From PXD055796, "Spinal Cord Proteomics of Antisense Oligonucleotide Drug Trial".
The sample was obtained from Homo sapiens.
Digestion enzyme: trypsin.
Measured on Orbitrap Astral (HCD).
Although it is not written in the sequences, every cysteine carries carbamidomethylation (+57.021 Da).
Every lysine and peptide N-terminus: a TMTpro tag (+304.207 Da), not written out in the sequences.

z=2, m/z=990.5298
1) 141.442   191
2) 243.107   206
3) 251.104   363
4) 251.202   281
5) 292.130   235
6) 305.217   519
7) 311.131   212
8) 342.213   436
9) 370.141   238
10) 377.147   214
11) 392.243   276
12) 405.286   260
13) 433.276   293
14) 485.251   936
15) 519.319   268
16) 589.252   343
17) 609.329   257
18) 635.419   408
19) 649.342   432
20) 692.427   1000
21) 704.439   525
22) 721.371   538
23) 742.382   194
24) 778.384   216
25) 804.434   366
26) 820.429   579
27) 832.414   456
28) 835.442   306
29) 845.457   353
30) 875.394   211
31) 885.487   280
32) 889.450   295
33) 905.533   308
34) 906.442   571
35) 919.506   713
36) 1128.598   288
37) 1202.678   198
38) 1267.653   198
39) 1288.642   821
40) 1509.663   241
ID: SGAEEQGPIDGPSK - good, 90%
PTMs: only the fixed ones | Molecular formula: C72[13C]14H140N18[15N]4O30 | Theoretical neutral mass: 1979.0457 Da | Precursor error: -0.3 ppm | Matched intensity: 17% | Bonds covered: 5 of 13 | From protein: Trans-Golgi network integral membrane protein 2 (TGOLN2, O43493) | Protein positions: 224-237 | Species: Homo sapiens | Neutral mass: 1979.045 Da | Order not shown by the fragments: G2-E4, G7-D10, G11-K14
Peaks accounted for:
1) 141.442   191 (?)
2) 243.107   206 (?)
3) 251.104   363 (?)
4) 251.202   281 (?)
5) 292.130   235 (?)
6) 305.217   519 (?)
7) 311.131   212 (?)
8) 342.213   436 (?)
9) 370.141   238 (?)
10) 377.147   214 (?)
11) 392.243   276 (b1)
12) 405.286   260 (?)
13) 433.276   293 (?)
14) 485.251   936 (?)
15) 519.319   268 (?)
16) 589.252   343 (?)
17) 609.329   257 (?)
18) 635.419   408 (?)
19) 649.342   432 (b4)
20) 692.427   1000 (y4)
21) 704.439   525 (?)
22) 721.371   538 (?)
23) 742.382   194 (?)
24) 778.384   216 (b5)
25) 804.434   366 (?)
26) 820.429   579 (?)
27) 832.414   456 (?)
28) 835.442   306 (?)
29) 845.457   353 (?)
30) 875.394   211 (?)
31) 885.487   280 (?)
32) 889.450   295 (?)
33) 905.533   308 (?)
34) 906.442   571 (b6)
35) 919.506   713 (?)
36) 1128.598   288 (?)
37) 1202.678   198 (?)
38) 1267.653   198 (?)
39) 1288.642   821 (?)
40) 1509.663   241 (?)